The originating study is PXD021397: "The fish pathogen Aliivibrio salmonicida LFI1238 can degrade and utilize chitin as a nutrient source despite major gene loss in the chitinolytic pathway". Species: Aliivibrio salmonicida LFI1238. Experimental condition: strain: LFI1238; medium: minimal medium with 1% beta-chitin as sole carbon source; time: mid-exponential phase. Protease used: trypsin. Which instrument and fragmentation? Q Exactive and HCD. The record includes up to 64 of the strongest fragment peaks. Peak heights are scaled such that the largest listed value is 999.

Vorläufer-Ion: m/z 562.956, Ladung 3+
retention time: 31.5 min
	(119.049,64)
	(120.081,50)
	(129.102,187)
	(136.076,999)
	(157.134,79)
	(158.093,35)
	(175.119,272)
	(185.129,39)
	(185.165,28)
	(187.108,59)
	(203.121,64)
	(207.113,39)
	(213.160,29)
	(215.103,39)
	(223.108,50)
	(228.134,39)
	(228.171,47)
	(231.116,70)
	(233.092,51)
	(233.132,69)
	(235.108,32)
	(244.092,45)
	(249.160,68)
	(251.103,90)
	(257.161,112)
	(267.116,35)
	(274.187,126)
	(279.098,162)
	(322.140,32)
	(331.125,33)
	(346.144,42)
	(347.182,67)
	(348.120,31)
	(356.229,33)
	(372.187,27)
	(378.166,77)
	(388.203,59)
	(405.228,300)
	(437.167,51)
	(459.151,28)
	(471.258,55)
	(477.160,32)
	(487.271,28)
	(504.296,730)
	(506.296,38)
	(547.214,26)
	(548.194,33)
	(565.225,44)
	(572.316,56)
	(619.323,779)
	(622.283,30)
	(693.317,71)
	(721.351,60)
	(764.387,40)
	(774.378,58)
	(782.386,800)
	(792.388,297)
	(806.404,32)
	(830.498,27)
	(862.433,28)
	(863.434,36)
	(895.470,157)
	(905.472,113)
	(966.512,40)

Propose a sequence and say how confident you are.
{"VKQDSYAIYDVMVR": "98%"}

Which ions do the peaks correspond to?
immonium Y = 136.076, int AI-28 = 157.134, y1-17 = 158.093, y1 = 175.119, int AI = 185.129, int DV-28 = 187.108, int VM-28 = 203.121, int YA-28 = 207.113, int DV = 215.103, int SY-28 = 223.108, b2 = 228.171, int VM = 231.116, int SY-18 = 233.092, int YA = 235.108, int QD = 244.092, int SY = 251.103, y2-17 = 257.161, y2 = 274.187, int YD = 279.098, int SYA = 322.140, int QDS = 331.125, int DVM = 346.144, b3 = 356.229, int KQD = 372.187, int YDV = 378.166, y3-17 = 388.203, y3 = 405.228, int DSYA = 437.167, b4 = 471.258, y4-17 = 487.271, y4 = 504.296, y5 = 619.323, b6 = 721.351, b7-18 = 774.378, y6 = 782.386, b7 = 792.388, y7 = 895.470, b8 = 905.472, y8 = 966.512